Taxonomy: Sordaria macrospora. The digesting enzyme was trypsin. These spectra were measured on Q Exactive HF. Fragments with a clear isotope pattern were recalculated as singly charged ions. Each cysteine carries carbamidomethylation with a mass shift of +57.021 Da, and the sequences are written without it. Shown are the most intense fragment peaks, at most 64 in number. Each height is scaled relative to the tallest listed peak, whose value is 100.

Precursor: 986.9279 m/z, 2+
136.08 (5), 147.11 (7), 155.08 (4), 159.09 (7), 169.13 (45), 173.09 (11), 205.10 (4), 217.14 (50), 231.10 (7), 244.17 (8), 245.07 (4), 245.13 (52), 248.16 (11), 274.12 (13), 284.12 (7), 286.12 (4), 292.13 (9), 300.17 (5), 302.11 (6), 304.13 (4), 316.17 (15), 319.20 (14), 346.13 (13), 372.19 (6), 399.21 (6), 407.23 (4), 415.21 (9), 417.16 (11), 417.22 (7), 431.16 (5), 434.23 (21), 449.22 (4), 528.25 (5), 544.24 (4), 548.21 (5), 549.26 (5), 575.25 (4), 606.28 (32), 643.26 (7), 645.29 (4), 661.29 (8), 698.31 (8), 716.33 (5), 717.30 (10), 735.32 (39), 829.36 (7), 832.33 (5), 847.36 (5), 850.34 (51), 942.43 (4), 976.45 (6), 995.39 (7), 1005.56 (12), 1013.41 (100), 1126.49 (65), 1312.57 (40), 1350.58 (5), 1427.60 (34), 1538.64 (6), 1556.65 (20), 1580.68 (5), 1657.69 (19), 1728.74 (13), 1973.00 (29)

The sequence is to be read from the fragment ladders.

The precursor sits at m/z 986.9279 with charge 2+, so the neutral mass is 1971.841 Da.

y-ion series, C-terminus onward, starting at 19.018 (water plus a proton):
y1 147.11: +128.09 = K
y2 248.16: +101.05 = T
y3 319.20: +71.04 = A
y4 434.23: +115.03 = D
y5 549.26: +115.03 = D
y6 606.28: +57.02 = G
y7 735.32: +129.04 = E
y8 850.34: +115.02 = D
y9 1013.41: +163.07 = Y
y10 1126.49: +113.08 = L/I
y11 1312.57: +186.08 = W
y12 1427.60: +115.03 = D
y13 1556.65: +129.05 = E
y14 1657.69: +101.04 = T
y15 1728.74: +71.05 = A
Interval from the last y ion to the full peptide (MH+): 244.11 = tentatively F + P, or L/I + M, order unknown

b ions: N-terminus first, starting mass one proton (1.007):
b2 245.13: +244.12 = tentatively F + P, or L/I + M, order unknown
b3 316.17: +71.04 = A
b4 417.22: +101.05 = T
b6 661.29: +244.07 = tentatively D + E, or M(+15.99) + P, order unknown
b7 847.36: +186.07 = W

Putting the steps together: <244.12>ATEDWLYDEGDDATK. This is not a full sequence. I and L are not distinguished.

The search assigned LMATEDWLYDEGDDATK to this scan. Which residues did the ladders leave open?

Gap 244.12 -> LM (244.125)
Its calculated mass is 1971.841 Da, and the precursor gives 1971.841.

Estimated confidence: 0.99
Assigned peaks: y9+ = 1013.41; y10+ = 1126.49; b2+ = 245.13; y8+ = 850.34; a2+ = 217.14; y11+ = 1312.57; y7+ = 735.32; y12+ = 1427.60; y6+ = 606.28; y4+ = 434.23; y13+ = 1556.65; y14+ = 1657.69; b3+ = 316.17; y3+ = 319.20; int. TED = 346.13; y15+ = 1728.74; int. AT = 173.09; y8-NH3++ = 417.16; y2+ = 248.16; y7-H2O+ = 717.30; b6+ = 661.29; immonium W = 159.09; y14++ = 829.36; y9-H2O+ = 995.39; y1+ = 147.11; int. TE = 231.10; b4+ = 417.22; y13-H2O+ = 1538.64; b4-H2O+ = 399.21; y8-H2O+ = 832.33; y5+ = 549.26; int. EDW = 431.16; b7+ = 847.36; immonium Y = 136.08; int. WL = 300.17; b5-H2O+ = 528.25; int. MAT-H2O = 286.12; int. AT-H2O = 155.08; int. EDWL = 544.24; int. MAT = 304.13; b8-H2O+ = 942.43